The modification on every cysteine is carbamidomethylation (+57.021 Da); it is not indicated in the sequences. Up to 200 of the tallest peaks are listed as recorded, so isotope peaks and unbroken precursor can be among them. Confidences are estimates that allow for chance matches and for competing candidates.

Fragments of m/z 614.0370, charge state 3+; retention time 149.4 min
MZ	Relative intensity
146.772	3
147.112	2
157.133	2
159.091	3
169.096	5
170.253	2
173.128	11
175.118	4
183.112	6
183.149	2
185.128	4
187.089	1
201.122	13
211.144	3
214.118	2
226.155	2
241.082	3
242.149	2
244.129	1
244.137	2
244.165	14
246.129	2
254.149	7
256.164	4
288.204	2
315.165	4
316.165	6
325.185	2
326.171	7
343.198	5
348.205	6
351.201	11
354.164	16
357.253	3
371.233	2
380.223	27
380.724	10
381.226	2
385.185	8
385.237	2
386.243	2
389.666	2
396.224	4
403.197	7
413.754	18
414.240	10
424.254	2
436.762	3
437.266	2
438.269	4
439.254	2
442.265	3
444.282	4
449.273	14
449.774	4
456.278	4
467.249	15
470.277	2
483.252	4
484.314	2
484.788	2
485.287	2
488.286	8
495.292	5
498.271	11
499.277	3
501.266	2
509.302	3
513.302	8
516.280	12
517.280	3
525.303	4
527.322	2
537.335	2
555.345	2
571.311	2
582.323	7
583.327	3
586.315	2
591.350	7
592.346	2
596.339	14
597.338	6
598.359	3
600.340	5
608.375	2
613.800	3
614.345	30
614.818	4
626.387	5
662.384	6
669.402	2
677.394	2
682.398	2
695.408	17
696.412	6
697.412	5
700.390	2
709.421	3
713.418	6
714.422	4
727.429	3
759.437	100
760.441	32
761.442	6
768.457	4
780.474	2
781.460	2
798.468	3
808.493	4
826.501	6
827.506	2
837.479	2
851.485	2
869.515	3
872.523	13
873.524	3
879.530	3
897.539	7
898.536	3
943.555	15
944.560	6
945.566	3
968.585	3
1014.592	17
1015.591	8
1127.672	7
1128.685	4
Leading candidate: VTAAAVSILAALPAFSLPK
Confidence: high
Mods: none | Elemental formula: C87H146N20O23 | Calculated monoisotopic mass: 1839.0870 Da | Matched intensity: 63% | Bond coverage: 16 of 18 | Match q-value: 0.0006 | Specificity: one end was not made by the enzyme | Residues whose order the peaks leave open: V1-T2
Identified fragments: 147.112 = y_1, 157.133 = LA-CO internal, 169.096 = PA internal, 173.128 = a_2, 183.112 = b_2-H2O, 183.149 = LP-CO internal, 185.128 = LA internal, 201.122 = b_2, 211.144 = LP internal, 214.118 = AAA internal, 226.155 = y_2-H2O, 242.149 = AAV internal, 244.129 = TAA internal, 244.165 = y_2, 254.149 = b_3-H2O, 256.164 = LAA internal, 315.165 = TAAA internal, 316.165 = PAF internal, 325.185 = b_4-H2O, 343.198 = b_4, 357.253 = y_3, 380.223 = y_7++, 380.724 = y_7++ M+1, 381.226 = y_7++ M+2, 396.224 = b_5-H2O, 403.197 = PAFS internal, 414.240 = b_5, 436.762 = y_8++, 437.266 = y_8++ M+1, 444.282 = y_4, 495.292 = b_6-H2O, 513.302 = b_6, 516.280 = PAFSL internal, 517.280 = PAFSL internal M+1, 555.345 = y_11-H2O++, 582.323 = b_7-H2O, 583.327 = b_7-H2O M+1, 591.350 = y_5, 600.340 = b_7, 662.384 = y_6, 695.408 = b_8-H2O, 696.412 = b_8-H2O M+1, 697.412 = b_8-H2O M+2, 713.418 = b_8, 714.422 = b_8 M+1, 759.437 = y_7, 760.441 = y_7 M+1, 761.442 = y_7 M+2, 808.493 = b_9-H2O, 826.501 = b_9, 827.506 = b_9 M+1, 872.523 = y_8, 873.524 = y_8 M+1, 879.530 = b_10-H2O, 897.539 = b_10, 898.536 = b_10 M+1, 943.555 = y_9, 944.560 = y_9 M+1, 945.566 = y_9 M+2, 968.585 = b_11, 1014.592 = y_10, 1015.591 = y_10 M+1, 1127.672 = y_11, 1128.685 = y_11 M+1

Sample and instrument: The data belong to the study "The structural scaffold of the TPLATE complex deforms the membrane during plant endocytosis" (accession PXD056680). organism=Arabidopsis thaliana. The proteins had been digested by trypsin.